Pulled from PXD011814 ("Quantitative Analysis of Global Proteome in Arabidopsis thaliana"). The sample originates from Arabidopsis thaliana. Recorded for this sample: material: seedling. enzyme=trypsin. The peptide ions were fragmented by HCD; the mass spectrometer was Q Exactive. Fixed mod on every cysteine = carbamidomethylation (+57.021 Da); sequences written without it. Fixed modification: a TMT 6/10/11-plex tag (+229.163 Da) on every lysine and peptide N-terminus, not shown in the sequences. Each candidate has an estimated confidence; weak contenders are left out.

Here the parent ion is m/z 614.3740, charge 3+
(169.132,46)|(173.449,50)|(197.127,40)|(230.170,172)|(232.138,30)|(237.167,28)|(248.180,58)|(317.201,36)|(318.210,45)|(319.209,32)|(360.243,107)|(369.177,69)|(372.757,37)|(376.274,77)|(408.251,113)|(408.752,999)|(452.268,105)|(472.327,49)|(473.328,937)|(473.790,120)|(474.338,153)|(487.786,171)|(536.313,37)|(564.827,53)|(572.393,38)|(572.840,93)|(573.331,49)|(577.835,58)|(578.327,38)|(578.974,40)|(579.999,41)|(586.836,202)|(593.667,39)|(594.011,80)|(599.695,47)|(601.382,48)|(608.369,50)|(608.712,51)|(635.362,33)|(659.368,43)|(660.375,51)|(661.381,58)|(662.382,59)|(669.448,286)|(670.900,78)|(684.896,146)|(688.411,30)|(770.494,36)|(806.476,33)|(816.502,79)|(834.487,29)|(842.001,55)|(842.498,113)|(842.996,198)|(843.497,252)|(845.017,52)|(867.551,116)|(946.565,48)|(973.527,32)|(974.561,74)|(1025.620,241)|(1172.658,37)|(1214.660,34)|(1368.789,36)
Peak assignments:
* 169.132 = int. PV-CO
* 197.127 = int. PV
* 230.170 = tag ion
* 237.167 = y_2++
* 376.274 = y_1
* 408.752 = b_4++
* 452.268 = b_5++
* 473.328 = y_2
* 487.786 = b_6++
* 536.313 = b_7++
* 572.393 = y_3
* 577.835 = b_8-H2O++
* 578.327 = b_8-NH3++
* 586.836 = b_8++
* 608.369 = prec-H2O+++
* 635.362 = b_9++
* 669.448 = y_4
* 684.896 = b_10++
* 770.494 = y_5
* 816.502 = b_4
* 867.551 = y_6
* 946.565 = a_6
* 974.561 = b_6
* 1025.620 = y_8
* 1172.658 = b_8
* 1368.789 = b_10
Possible sequences:
#1 GGKN[+0.9840]SAPTPVPK (near certain)
Chemical formula: C74[13C]12H144N17[15N]3O23 | Backbone bonds with an ion: 8 of 11